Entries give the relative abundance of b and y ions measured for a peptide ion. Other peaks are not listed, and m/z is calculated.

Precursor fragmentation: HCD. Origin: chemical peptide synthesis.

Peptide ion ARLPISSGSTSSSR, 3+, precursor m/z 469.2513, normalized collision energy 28
175.119 40 y(1)
218.611 3 y(4) 2+
219.645 16 b(4) 2+
228.146 8 b(2)
262.151 10 y(2)
269.135 11 y(5) 2+
312.651 4 y(6) 2+
319.703 22 b(6) 2+
341.230 73 b(3)
349.183 33 y(3)
363.219 7 b(7) 2+
384.678 3 y(8) 2+
391.730 7 b(8) 2+
435.246 5 b(9) 2+
436.215 100 y(4)
438.282 8 b(4)
533.262 3 y(11) 2+
537.263 61 y(5)
551.366 83 b(5)
624.295 41 y(6)
638.398 42 b(6)
681.316 55 y(7)
725.430 17 b(7)
768.348 27 y(8)
782.452 24 b(8)
855.380 24 y(9)
869.484 8 b(9)

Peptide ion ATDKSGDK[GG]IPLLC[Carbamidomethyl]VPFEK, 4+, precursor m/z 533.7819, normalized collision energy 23
147.113 2 y(1)
173.092 7 b(2)
260.642 18 y(4) 2+
276.155 2 y(2)
310.176 4 y(5) 2+
376.528 1 b(10) 3+
390.191 14 y(6) 2+
414.223 6 b(11) 3+
416.214 2 b(4)
423.224 3 y(3)
446.733 8 y(7) 2+
451.917 7 b(12) 3+
459.220 3 b(8) 2+
505.261 9 b(13) 3+
515.762 15 b(9) 2+
520.277 100 y(4)
538.284 2 b(14) 3+
551.802 31 y(9) 2+
564.288 8 b(10) 2+
608.344 3 y(10) 2+
619.345 25 y(5)
620.830 54 b(11) 2+
654.012 12 y(16) 3+
675.294 2 b(7)
677.372 35 b(12) 2+
687.694 8 y(17) 3+
729.413 1 y(11) 2+
757.388 32 b(13) 2+
779.376 46 y(6)
806.922 5 b(14) 2+
892.460 11 y(7)
917.432 1 b(8)
1005.544 1 y(8)
1030.516 4 b(9)
1102.597 3 y(9)

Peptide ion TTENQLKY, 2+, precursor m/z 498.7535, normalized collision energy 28
182.081 40 y(1)
203.103 49 b(2)
310.176 37 y(2)
332.145 2 b(3)
397.706 1 y(6) 2+
408.217 2 b(7) 2+
423.260 12 y(3)
446.188 3 b(4)
448.230 12 y(7) 2+
551.319 6 y(4)
574.247 10 b(5)
665.362 31 y(5)
687.331 15 b(6)
794.404 100 y(6)
815.426 6 b(7)
895.452 27 y(7)

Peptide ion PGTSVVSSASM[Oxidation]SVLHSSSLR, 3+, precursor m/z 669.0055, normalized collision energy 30
155.081 37 b(2)
175.119 26 y(1)
256.129 37 b(3)
343.161 11 b(4)
442.230 16 b(5)
541.298 11 b(6)
549.299 42 y(5)
566.793 11 y(10) 2+
610.309 11 y(11) 2+
686.358 53 y(6)
689.343 42 y(13) 2+
732.859 89 y(14) 2+
782.393 100 y(15) 2+
799.442 42 y(7)
831.928 32 y(16) 2+
875.444 32 y(17) 2+
954.478 42 y(19) 2+
985.543 11 y(9)
1107.499 11 b(12)

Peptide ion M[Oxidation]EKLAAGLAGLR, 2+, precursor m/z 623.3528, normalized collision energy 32
175.119 12 y(1)
277.085 23 b(2)
288.203 2 y(2)
345.224 6 y(3)
405.180 15 b(3)
416.262 7 y(4)
485.314 28 y(10) 2+
518.264 23 b(4)
529.346 3 y(5)
549.835 3 y(11) 2+
586.367 33 y(6)
589.301 8 b(5)
657.404 50 y(7)
660.339 4 b(6)
728.441 100 y(8)
830.444 2 b(8)
841.525 76 y(9)
901.481 1 b(9)
958.503 3 b(10)
969.620 20 y(10)
1098.663 3 y(11)

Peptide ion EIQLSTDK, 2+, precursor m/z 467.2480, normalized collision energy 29
147.113 15 y(1)
243.134 8 b(2)
262.140 22 y(2)
346.185 4 y(6) 2+
363.187 26 y(3)
371.193 4 b(3)
402.727 2 y(7) 2+
450.219 100 y(4)
563.304 79 y(5)
691.362 55 y(6)
804.446 3 y(7)